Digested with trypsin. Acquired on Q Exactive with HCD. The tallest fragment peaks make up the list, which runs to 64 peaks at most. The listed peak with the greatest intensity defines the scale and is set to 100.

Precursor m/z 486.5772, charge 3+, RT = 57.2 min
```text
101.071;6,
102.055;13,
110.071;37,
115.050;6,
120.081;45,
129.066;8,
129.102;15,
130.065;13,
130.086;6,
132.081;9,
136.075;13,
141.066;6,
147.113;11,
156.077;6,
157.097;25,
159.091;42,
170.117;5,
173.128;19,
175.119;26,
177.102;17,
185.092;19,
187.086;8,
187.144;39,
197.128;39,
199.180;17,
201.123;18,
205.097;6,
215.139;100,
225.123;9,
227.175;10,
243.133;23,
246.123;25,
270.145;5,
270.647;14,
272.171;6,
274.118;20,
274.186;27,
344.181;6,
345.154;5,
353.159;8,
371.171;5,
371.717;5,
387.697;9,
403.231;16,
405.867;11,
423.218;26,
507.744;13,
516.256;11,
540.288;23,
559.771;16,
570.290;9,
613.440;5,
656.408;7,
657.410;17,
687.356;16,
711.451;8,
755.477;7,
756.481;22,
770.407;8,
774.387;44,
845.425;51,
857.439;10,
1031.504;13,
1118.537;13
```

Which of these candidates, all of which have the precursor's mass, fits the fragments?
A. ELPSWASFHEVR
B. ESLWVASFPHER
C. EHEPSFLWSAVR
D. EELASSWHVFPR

Answer: A
Series b and y, matched ions: 16 for A, 1 for B, 2 for C and 2 for D.

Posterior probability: 99%
What each peak is:
mz,ion
215.139,a2
845.425,y7
120.081,imm F
774.387,y6
159.091,imm W
110.071,imm H
274.186,y2
175.119,y1
423.218,y7^2
246.123,int SW-CO
157.097,int PS-CO
243.133,b2
540.288,y4
274.118,int SW
185.092,int PS
687.356,y5
559.771,y9^2
403.231,y3
270.647,y4^2
1118.537,y9
102.055,a1
1031.504,y8
507.744,y8-NH3^2
516.256,y8^2
405.867,y10^3
387.697,y6^2
225.123,b2-H2O
353.159,int PSW-H2O
344.181,y5^2
345.154,int SWA
371.171,int PSW